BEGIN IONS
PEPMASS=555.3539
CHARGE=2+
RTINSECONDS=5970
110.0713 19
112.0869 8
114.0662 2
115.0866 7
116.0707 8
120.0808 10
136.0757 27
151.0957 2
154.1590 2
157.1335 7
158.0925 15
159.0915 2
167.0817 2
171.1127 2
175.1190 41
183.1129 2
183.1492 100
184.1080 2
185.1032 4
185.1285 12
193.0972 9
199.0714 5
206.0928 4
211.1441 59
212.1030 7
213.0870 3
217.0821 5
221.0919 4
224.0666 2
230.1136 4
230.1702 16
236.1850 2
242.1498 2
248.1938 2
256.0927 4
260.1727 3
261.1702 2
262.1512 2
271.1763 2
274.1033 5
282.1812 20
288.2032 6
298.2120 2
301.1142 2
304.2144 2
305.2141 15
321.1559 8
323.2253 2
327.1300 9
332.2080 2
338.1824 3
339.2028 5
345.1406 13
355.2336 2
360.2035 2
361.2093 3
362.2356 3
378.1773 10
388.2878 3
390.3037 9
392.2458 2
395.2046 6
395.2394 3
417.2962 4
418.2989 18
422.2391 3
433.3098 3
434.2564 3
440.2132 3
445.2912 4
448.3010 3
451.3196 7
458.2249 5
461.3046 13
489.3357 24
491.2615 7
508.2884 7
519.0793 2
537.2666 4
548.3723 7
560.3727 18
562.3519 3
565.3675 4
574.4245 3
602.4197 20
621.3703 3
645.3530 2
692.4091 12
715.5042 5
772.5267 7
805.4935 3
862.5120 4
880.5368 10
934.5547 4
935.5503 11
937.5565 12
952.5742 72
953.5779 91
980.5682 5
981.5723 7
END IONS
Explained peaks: imm(R-17) 112.0869; imm(Y) 136.0757; y1-17 158.0925; y1 175.1190; internal AIL 298.2120; whole tag 305.2141; y2-17 321.1559; y2 338.1824; internal AILG 355.2336; y3-17 378.1773; a1 390.3037; y3 395.2046; b1 418.2989; b2 489.3357; y4-17 491.2615; y4 508.2884; a3 574.4245; b3 602.4197; y5 621.3703; y6 692.4091; b4 715.5042; b5 772.5267
Matches:
* [TMTpro]-IAILGYR (confidence 0.98)
Monoisotopic mass: 1108.6929 Da | Error: +0.3 ppm | Backbone bonds with an ion: 6 of 6 | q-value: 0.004 | Taxon: Homo sapiens

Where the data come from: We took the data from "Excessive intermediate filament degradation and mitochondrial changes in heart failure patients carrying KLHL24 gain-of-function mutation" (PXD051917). Organism(s): Homo sapiens. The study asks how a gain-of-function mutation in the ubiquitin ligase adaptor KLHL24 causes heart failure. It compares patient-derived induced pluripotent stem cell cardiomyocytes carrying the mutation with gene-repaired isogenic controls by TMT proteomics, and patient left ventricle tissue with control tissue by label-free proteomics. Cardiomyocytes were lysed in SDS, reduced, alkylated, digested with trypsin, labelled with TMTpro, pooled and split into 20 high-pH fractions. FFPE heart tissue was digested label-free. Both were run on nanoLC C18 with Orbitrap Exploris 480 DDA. Digested with trypsin. For these measurements the instrument was Orbitrap Exploris 480 and fragmentation was done by HCD.